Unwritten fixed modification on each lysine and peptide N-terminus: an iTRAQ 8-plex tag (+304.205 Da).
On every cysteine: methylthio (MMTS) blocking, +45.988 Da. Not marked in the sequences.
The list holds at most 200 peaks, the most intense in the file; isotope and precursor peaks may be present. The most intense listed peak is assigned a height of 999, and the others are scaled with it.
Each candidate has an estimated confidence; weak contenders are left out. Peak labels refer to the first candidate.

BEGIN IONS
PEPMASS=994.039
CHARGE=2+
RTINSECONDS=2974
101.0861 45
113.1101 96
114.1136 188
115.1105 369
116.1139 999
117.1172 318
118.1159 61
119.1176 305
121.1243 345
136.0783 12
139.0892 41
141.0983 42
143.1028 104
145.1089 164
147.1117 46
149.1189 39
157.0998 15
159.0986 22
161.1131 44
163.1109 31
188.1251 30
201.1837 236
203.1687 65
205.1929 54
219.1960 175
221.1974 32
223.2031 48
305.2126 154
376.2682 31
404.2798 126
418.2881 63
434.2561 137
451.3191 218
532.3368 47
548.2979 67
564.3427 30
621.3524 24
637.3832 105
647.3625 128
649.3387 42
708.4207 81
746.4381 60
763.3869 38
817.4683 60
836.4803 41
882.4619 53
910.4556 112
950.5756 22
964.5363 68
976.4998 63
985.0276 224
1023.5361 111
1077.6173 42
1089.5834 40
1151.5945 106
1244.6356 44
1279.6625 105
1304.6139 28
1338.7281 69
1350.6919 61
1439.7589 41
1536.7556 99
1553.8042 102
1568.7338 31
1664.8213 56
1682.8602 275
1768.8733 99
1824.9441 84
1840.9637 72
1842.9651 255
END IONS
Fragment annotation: 451.3191 -> y1, 637.3832 -> y3, 708.4207 -> y4, 836.4803 -> y5, 964.5363 -> y6, 1077.6173 -> y7, 1338.7281 -> y10, 1439.7589 -> y11, 1553.8042 -> y12, 434.2561 -> b1, 548.2979 -> b2, 649.3387 -> b3, 763.3869 -> b5, 910.4556 -> b6, 1023.5361 -> b7, 1151.5945 -> b8, 1279.6625 -> b9, 1350.6919 -> b10, 1536.7556 -> b12, 621.3524 -> a3, 882.4619 -> a6, 985.0276 -> p-18^2+, 305.2126 -> intact tag, 113.1101 -> reporter ion, 114.1136 -> reporter ion, 115.1105 -> reporter ion, 116.1139 -> reporter ion, 117.1172 -> reporter ion, 118.1159 -> reporter ion, 119.1176 -> reporter ion
Top candidate: ENTGGFLQQAGEK
Estimated confidence: firm, 99%
Molecular formula: C72[13C]14H139N23[15N]2O28
Theoretical neutral mass: 1986.0632 Da
Share of listed intensity explained: 58%
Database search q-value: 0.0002
Measured neutral mass: 1986.063 Da
Residues whose order the peaks leave open: G11-E12

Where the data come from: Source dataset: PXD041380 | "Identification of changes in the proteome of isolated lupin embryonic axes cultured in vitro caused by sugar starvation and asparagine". The study's record names Lupinus albus and Lupinus mutabilis. Sample details: material: embryonic axes; time: 96 h in vitro culture; medium: Heller medium. Proteolytic enzyme: trypsin. Acquired on Q Exactive.